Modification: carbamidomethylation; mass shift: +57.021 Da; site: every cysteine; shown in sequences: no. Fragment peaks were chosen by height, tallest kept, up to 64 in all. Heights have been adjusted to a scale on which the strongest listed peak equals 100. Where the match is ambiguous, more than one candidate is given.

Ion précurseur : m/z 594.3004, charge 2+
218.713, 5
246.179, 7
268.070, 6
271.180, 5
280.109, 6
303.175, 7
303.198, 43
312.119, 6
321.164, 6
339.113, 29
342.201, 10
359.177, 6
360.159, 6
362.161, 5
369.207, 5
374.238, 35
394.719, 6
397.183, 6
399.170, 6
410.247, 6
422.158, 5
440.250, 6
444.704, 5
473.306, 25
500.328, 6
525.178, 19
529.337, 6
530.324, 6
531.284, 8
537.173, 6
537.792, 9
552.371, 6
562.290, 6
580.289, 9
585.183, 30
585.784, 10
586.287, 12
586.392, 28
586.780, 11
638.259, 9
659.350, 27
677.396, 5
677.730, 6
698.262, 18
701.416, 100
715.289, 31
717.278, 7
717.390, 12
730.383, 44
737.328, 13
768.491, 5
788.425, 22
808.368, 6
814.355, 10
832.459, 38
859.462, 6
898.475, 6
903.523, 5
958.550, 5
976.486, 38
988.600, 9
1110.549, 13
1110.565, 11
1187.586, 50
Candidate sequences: unassigned
Observed mass: 1186.586 Da

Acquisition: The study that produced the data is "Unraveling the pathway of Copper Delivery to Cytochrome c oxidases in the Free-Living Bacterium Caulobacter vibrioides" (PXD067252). The material is from Caulobacter vibrioides NA1000. Conditions of this sample: strain: NA1000; material: whole cells. The proteins had been digested by trypsin. Spectrometer: timsTOF Pro.